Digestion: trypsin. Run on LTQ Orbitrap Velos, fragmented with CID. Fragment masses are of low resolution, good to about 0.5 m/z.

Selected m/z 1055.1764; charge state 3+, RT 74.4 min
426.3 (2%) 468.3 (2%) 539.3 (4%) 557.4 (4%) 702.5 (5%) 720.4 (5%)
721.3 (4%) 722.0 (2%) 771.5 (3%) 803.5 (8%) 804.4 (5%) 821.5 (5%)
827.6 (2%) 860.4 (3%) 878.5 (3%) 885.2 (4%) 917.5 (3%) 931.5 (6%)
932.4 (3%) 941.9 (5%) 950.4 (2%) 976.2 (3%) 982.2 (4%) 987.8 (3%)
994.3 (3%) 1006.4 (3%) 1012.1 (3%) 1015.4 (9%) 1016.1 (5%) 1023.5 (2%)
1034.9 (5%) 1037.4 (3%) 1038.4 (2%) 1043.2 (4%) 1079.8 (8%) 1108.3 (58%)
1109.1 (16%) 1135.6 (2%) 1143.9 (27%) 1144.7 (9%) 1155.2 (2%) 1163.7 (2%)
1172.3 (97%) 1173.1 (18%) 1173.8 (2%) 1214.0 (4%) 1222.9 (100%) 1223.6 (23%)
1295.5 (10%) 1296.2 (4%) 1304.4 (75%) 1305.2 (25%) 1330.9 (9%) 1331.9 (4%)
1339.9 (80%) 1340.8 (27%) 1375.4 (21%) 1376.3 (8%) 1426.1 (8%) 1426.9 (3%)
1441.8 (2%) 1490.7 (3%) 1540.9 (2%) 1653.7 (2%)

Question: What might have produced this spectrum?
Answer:
1. LAETAAYTGAGEFIDIVSGHQDIDDLTQGR | confident, 99%

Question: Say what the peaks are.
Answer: {"b5-H2O": 468.3, "b6-H2O": 539.3, "b7": 720.4, "b8-H2O or b16-H2O++": 803.5, "b8": 821.5, "y15++": 827.6, "b9-H2O": 860.4, "b9": 878.5, "y16++": 885.2, "y8": 917.5, "b10-H2O": 931.5, "b10-H2O iso1": 932.4, "y18++ or y9-NH3": 1015.4, "y19++": 1079.8, "y20++": 1108.3, "b12": 1135.6, "y21++": 1143.9, "y22++": 1172.3, "y23++": 1222.9, "b25++ or y24-H2O++": 1295.5, "y24++": 1304.4, "y25-H2O++": 1330.9, "y25++": 1339.9, "y26++": 1375.4, "y27++": 1426.1, "y13": 1441.8, "y14": 1540.9}

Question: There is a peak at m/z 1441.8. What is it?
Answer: The ion y13 gives the peak at m/z 1441.8; it corresponds to the last 13 residues (SGHQDIDDLTQGR), charge 1+.

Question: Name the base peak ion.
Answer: The m/z 1222.9 peak is y23++, meaning the last 23 residues (TGAGEFIDIVSGHQDIDDLTQGR), charge 2+.

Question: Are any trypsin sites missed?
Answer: No missed sites.

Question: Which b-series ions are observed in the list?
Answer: b7, b8, b9 and b12.